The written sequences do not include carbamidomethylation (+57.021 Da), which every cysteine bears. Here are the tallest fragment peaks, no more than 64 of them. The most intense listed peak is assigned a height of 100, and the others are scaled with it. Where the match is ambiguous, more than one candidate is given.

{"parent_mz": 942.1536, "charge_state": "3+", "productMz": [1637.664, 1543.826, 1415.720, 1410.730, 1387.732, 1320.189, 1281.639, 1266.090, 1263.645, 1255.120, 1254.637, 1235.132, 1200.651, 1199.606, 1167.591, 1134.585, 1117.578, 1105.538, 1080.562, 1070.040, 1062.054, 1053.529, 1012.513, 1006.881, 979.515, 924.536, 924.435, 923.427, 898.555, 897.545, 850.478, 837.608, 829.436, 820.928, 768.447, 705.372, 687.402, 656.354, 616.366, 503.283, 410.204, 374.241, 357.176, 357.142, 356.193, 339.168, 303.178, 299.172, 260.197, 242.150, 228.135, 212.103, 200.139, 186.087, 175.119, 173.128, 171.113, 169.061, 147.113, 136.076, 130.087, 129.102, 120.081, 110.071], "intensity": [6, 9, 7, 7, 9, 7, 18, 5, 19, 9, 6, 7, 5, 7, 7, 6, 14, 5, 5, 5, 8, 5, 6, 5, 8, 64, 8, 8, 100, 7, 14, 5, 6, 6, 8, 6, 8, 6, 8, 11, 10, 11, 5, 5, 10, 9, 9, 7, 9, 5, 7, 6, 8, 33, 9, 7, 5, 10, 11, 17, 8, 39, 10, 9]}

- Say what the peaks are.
  y1 = 147.113, y2 = 260.197, y3 = 374.241, y4 = 503.283, y5 = 616.366, y6 = 687.402, y8 = 979.515, y9 = 1080.562, y10 = 1167.591, y11 = 1281.639, y12²⁺ = 705.372, y18²⁺ = 1062.054, y20²⁺ = 1199.606, y21²⁺ = 1235.132, y22²⁺ = 1263.645, y23²⁺ = 1320.189, b2 = 186.087, b3 = 299.172, b4 = 356.193, b13 = 1415.720, b14 = 1543.826, b15²⁺ = 829.436, y1-H2O = 129.102, y1-NH3 = 130.087, y18-NH3²⁺ = 1053.529, y19-NH3²⁺ = 1117.578, y22-H2O²⁺ = 1254.637, y22-NH3²⁺ = 1255.120, b2-NH3 = 169.061, b4-NH3 = 339.168, b5-NH3 = 410.204, b15-NH3²⁺ = 820.928, a13 = 1387.732, internal LG = 171.113, internal NL-CO = 200.139, internal NL = 228.135, internal LGA = 242.150, internal IEN = 357.176, immonium F = 120.081, immonium Y = 136.076

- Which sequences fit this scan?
  ANLGAFQN[+0.9840]RLESIKNSTEYAIENLK [highly likely]

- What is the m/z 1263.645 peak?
  m/z 1263.645 is labelled y22²⁺, which refers to the last 22 residues (GAFQNRLESIKNSTEYAIENLK), charge 2+.

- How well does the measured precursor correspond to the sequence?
  A theoretical m/z of 942.1540 puts the error at -0.5 ppm.

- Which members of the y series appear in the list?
  y1, y2, y3, y4, y5, y6, y8, y9, y10, y11, y12, y18, y20, y21, y22 and y23.

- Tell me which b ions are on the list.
  b2, b3, b4, b13, b14 and b15.